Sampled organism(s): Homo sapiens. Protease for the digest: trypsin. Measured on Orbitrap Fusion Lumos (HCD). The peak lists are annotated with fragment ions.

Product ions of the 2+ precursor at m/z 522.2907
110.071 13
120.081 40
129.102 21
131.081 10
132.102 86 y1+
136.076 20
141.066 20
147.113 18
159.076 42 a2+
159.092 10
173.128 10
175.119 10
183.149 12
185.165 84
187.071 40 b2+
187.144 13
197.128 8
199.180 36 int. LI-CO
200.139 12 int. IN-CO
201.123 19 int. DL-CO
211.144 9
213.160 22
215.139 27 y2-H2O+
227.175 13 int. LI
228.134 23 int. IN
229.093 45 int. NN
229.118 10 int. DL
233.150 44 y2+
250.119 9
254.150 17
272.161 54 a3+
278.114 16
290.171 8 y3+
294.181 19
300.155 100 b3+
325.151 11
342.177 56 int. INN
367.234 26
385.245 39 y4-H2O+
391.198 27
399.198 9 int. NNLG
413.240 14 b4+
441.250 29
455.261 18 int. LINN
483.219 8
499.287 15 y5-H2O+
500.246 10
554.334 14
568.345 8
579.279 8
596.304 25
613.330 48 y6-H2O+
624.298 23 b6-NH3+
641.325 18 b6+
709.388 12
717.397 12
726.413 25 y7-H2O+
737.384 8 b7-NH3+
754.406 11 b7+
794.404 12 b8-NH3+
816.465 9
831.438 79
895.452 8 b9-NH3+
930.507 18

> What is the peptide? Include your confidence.
ADLINNLGTI
Reliability: 99%
Competing matches: nothing close

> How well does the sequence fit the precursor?
The calculated m/z comes out at 522.2902, for an error of +0.9 ppm.